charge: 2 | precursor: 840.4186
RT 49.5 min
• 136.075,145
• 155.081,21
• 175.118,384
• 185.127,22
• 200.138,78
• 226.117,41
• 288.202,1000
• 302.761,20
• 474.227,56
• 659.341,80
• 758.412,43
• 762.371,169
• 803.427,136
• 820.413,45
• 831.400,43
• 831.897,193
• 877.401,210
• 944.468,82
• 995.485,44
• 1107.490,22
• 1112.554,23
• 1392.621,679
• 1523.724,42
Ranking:
1. RYLAEEDTEGLDIR - 0.90
Chemical formula: C71H114N20O27; Monoisotopic mass: 1678.8162 Da; Intensity explained: 85%; Precursor neutral mass: 1678.823 Da
Peaks accounted for:
136.075  immonium Y
175.118  y_1
185.127  internal LA
288.202  y_2
762.371  b_6
803.427  y_7
831.400  precursor-18^2+
831.897  precursor-17^2+
877.401  b_7
1107.490  b_9
1392.621  b_12
1523.724  y_13

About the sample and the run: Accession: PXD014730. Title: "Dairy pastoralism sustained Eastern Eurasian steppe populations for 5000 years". Dental calculus demineralized, proteins extracted with a modified SP3 protocol, digested and analysed by LC-MS/MS on a Thermo Q Exactive. Recorded for this sample: organism: Homo sapiens (ancient); material: dental calculus; extract: demineralized, SP3 protein extraction. Protein digestion was performed with trypsin. Tandem mass spectra were obtained on Q Exactive.